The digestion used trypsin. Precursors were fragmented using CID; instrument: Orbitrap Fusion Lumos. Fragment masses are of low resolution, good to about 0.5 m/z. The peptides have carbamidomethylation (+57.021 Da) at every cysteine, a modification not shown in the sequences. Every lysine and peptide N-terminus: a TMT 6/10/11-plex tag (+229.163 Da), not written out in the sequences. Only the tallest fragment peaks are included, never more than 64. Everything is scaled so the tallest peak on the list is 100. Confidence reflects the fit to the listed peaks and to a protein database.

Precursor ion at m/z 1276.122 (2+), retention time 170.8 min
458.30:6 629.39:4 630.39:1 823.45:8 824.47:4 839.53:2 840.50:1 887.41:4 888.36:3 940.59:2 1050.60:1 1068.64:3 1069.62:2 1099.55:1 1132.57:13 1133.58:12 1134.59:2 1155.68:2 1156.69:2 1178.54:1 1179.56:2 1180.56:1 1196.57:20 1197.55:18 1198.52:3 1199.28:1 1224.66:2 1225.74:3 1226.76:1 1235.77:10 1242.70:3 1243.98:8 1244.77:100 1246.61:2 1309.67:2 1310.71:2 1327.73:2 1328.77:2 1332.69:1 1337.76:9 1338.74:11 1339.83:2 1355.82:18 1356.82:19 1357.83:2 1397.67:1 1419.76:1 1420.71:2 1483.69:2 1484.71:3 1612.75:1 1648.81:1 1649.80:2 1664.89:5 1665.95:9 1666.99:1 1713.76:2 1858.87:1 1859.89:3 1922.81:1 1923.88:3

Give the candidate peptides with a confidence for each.
LDGNPLTQSSLPPDM(ox)YECLR
Probability correct: 0.99

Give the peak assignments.
mz,ion
887.41,y6
1196.57,y9 +PPD
1483.69,y12 +SSL
458.30,b2 +LD
629.39,b4 +GN
839.53,b6 +PL
940.59,b7 +T
1068.64,b8 +Q
1155.68,b9 +S
1242.70,b10 +S
1355.82,b11 +L
1664.89,b14 +PPD
1179.56,y9-17
1050.60,b8-18
1224.66,b10-18
1225.74,b10-17
1337.76,b11-18
1338.74,b11-17
1327.73,a11
630.39,b4+i
840.50,b6+i
888.36,y6+i
1069.62,b8+i
1156.69,b9+i
1180.56,y9-17+i
1197.55,y9+i
1226.76,b10-17+i
1339.83,b11-17+i
1356.82,b11+i